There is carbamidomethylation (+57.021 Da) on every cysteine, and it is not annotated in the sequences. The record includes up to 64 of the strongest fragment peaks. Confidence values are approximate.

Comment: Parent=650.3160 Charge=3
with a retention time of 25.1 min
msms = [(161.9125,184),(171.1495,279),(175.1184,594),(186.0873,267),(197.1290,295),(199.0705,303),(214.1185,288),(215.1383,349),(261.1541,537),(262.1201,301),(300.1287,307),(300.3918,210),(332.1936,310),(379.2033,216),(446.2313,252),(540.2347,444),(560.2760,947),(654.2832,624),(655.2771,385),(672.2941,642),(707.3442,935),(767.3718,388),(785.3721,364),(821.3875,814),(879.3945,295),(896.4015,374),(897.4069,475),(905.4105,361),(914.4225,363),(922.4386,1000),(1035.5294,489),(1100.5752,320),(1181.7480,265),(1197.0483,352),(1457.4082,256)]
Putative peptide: EDNKANIEITNFNNANK (99%)
PTMs: none | Calculated mass: 1947.9286 Da | Error: -1.3 ppm | Matched intensity: 76% | Backbone bonds with an ion: 10 of 16 | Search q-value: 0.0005 | Precursor neutral mass: 1947.926 Da | Stretches of unproven order: E1-N6, N16-K17
Explained peaks: 261.15 -> y2; 332.19 -> y3; 446.23 -> y4; 560.28 -> y5; 707.34 -> y6; 821.39 -> y7; 922.44 -> y8; 1035.53 -> y9; 672.29 -> b6; 785.37 -> b7; 914.42 -> b8; 905.41 -> y8-17; 540.23 -> b5-18; 654.28 -> b6-18; 655.28 -> b6-17; 767.37 -> b7-18; 896.40 -> b8-18; 897.41 -> b8-17; 186.09 -> internal-AN; 197.13 -> internal-IT-18; 215.14 -> internal-IT; 262.12 -> internal-NF; 300.13 -> internal-NNA

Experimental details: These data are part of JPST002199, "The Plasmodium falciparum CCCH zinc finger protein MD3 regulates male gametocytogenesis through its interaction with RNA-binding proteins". Sample details: organism: Plasmodium falciparum. Protein digestion was performed with trypsin. Fragmentation | HCD.